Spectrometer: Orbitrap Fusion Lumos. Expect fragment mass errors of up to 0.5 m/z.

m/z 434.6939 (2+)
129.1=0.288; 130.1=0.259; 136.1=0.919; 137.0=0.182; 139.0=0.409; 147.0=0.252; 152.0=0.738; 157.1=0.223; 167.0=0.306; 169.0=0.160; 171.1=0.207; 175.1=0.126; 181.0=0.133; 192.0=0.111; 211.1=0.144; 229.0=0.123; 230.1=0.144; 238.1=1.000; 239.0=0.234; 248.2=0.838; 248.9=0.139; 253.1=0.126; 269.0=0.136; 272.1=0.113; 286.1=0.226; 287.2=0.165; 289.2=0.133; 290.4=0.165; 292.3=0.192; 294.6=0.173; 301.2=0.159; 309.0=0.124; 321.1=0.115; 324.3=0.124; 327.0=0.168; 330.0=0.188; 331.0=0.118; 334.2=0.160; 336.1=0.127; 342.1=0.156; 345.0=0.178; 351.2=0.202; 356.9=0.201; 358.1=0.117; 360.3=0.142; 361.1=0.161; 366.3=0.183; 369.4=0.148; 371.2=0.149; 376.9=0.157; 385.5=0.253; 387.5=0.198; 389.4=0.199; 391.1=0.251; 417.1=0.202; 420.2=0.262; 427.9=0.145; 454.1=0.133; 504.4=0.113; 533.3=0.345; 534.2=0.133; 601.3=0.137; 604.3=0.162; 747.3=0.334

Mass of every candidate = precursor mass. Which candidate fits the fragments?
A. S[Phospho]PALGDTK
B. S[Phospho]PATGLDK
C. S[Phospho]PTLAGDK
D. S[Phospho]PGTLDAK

Candidate A.

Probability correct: 99%
Fragment annotation: 147.0 (y_1) | 248.2 (y_2) | 420.2 (y_4) | 533.3 (y_5) | 604.3 (y_6) | 336.1 (b_3) | 129.1 (y_1-H2O) | 167.0 (b_2-H3PO4) | 238.1 (b_3-H3PO4) | 351.2 (b_4-H3PO4 or y_7^2) | 534.2 (y_5 iso1)